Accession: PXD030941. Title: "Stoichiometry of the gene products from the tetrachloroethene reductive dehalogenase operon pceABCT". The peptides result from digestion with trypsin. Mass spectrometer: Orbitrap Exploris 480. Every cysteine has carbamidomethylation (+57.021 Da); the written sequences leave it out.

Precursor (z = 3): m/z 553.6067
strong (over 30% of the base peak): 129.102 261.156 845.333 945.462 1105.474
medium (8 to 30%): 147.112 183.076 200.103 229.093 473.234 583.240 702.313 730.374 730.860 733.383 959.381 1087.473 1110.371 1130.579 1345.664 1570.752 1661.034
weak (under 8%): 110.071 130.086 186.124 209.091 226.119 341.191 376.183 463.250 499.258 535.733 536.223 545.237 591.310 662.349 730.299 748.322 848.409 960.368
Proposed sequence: AQNNTGKPDAAQSTQK [near certain]
PTMs: none
Monoisotopic mass: 1657.8020 Da
Explained intensity: 37%
Bonds covered: 10 of 15
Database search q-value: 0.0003
Fragment ions:
* 129.102 = y1-H2O+
* 130.086 = y1-NH3+
* 147.112 = y1+
* 183.076 = b2-NH3+
* 200.103 = b2+
* 463.250 = y4+
* 473.234 = y9++
* 591.310 = y5+
* 662.349 = y6+
* 733.383 = y7+
* 848.409 = y8+
* 945.462 = y9+
* 1130.579 = y11+
* 1345.664 = y13+
* 1570.752 = y15-NH3+